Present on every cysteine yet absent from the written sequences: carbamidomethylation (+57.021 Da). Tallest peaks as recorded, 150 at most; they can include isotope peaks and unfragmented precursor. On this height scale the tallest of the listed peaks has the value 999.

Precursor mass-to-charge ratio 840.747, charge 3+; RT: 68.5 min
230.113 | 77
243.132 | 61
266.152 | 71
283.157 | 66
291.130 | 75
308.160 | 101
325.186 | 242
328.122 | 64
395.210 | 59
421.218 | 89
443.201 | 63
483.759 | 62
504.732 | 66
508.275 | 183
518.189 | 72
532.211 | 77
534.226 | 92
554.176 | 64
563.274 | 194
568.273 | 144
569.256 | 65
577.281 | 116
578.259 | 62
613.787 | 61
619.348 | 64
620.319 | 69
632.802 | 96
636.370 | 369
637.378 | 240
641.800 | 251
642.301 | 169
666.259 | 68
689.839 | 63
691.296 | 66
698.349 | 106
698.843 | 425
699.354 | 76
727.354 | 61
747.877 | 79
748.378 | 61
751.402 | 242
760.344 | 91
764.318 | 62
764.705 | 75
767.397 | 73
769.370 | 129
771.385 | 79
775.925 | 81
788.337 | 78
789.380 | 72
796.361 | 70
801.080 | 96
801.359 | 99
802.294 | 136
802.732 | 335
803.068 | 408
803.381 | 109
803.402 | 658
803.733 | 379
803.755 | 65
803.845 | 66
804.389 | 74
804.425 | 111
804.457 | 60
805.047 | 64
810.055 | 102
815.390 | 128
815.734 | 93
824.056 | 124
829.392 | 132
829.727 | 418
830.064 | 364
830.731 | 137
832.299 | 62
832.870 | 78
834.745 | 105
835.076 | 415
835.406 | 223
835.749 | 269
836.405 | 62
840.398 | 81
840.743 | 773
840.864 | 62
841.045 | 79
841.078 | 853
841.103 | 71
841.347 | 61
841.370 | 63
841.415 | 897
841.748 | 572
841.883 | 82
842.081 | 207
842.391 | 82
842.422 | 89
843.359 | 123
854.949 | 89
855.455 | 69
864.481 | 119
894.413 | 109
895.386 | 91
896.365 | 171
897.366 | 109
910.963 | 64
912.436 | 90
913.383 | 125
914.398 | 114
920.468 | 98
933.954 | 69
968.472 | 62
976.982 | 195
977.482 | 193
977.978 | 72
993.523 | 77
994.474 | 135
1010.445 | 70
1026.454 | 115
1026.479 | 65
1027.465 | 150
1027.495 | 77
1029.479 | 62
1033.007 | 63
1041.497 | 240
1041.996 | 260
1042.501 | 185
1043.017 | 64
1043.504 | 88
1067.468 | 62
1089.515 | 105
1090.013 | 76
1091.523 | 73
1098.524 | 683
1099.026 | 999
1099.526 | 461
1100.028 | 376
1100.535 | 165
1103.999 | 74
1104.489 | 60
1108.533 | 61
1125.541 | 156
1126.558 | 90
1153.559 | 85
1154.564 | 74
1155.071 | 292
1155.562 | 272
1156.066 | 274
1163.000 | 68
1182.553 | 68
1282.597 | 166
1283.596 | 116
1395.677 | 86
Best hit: NPLNEDETLVLECELDKPTYK
Match confidence: 99%
Lower-ranked matches: -
Share of listed intensity explained: 59%; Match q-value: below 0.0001; Precursor neutral mass: 2519.219 Da; Order not fixed by the main ion series: D6-E7, P18-K21
Annotated peaks: int LE (243.132), b3-NH3 (308.160), b3 (325.186), b4-H2O (421.218), y4 (508.275), int CELD (518.189), int LECE (532.211), b5 (568.273), int PLNED (569.256), y9 2+ (577.281), y5-NH3 (619.348), y10-H2O 2+ (632.802), y5 (636.370), y5 iso1 (637.378), y10 2+ (641.800), y10 2+ iso1 (642.301), b6-NH3 (666.259), y11-NH3 2+ (689.839), y11 2+ (698.349), y12 2+ (747.877), y12 2+ iso1 (748.378), y6 (751.402), y20 3+ (802.732), y20 3+ iso1 (803.068), y20 3+ iso2 (803.402), y20 3+ iso3 (803.733), y13 2+ (804.425), p-H2O 3+ (834.745), p-NH3 3+ (835.076), p-NH3 3+ iso1 (835.406), p 3+ (840.743), p 3+ iso1 (841.078), y14 2+ (854.949), y14 2+ iso1 (855.455), y7 (864.481), b8-H2O (895.386), b8-NH3 (896.365), b8-NH3 iso1 (897.366), y15-NH3 2+ (910.963), b8 (913.383), y16-NH3 2+ (968.472), y16 2+ (976.982), y16 2+ iso1 (977.482), y16 2+ iso2 (977.978), y8 (993.523), b9 (1026.479), y17-NH3 2+ (1033.007), y17 2+ (1041.497), y17 2+ iso1 (1041.996), y17 2+ iso2 (1042.501), y18-H2O 2+ (1089.515), y18-H2O 2+ iso1 (1090.013), y18 2+ (1098.524), y18 2+ iso1 (1099.026), y18 2+ iso2 (1099.526), y18 2+ iso3 (1100.028), b10-NH3 (1108.533), b10 (1125.541), y9 (1153.559), y9 iso1 (1154.564), y19 2+ (1155.071), y19 2+ iso1 (1155.562), y19 2+ iso2 (1156.066), y10 (1282.597), y10 iso1 (1283.596), y11 (1395.677)

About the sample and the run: Sample from Adineta vaga. Sample conditions: material: whole animal soluble protein extract. Digestion protease: trypsin. MS used: timsTOF Pro.